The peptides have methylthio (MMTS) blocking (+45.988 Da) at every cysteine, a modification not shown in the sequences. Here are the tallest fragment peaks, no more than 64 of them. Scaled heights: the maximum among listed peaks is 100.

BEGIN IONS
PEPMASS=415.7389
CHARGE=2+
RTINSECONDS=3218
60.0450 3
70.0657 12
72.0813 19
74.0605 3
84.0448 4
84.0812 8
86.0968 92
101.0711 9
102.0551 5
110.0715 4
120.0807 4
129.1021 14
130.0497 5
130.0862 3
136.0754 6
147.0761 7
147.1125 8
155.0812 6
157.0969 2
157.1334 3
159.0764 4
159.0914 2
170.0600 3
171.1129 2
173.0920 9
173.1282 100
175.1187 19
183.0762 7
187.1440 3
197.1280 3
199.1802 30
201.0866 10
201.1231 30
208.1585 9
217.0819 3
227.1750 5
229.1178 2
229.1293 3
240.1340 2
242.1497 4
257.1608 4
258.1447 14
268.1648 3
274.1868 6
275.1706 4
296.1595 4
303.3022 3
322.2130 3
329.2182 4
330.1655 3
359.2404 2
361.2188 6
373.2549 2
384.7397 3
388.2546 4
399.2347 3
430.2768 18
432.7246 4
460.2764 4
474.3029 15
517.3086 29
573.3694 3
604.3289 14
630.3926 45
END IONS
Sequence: EALSGVVR (confidence 0.99)
Modifications: none
Chemical formula: C35H63N11O12
Theoretical neutral mass: 829.4658 Da
Mass error: -3.0 ppm
Matched intensity: 44%
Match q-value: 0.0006
Source protein: Huntingtin-interacting protein 1-related protein (Hip1r, Q9JKY5)
Protein positions: 557-564
Taxon: Mus musculus
Residues the ladder does not order: E1-A2
Fragment matches: immonium S (60.0450) | immonium V (72.0813) | immonium E-H2O (84.0448) | immonium L/I (86.0968) | a1+ (102.0551) | int(GV-CO) (129.1021) | int(GV) (157.0969) | a2+ (173.0920) | y1+ (175.1187) | b2-H2O+ (183.0762) | b2+ (201.0866) | y2-NH3+ (257.1608) | y2+ (274.1868) | b3-H2O+ (296.1595) | y3+ (373.2549) | y4+ (430.2768) | y5+ (517.3086) | y6+ (630.3926)
Probable co-eluting peptide: TVGVIVSR/2 at m/z 415.76, with b2+ (201.1231) | b3+ (258.1447) | y3+ (361.2188) | y4+ (474.3029) | y5+ (573.3694)

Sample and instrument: The sample was taken from Mus musculus. Conditions of this sample: strain: TSGFP trophoblast stem cell line; material: trophoblast stem cells; genotype: Tbl1x-3xFlag overexpression; treatment: PD0325901; dose: 3 µM; extract: anti-FLAG co-immunoprecipitation of nuclear extract, on-bead digest; method: Q Exactive HF. Digested with trypsin. The peptide ions were fragmented by HCD.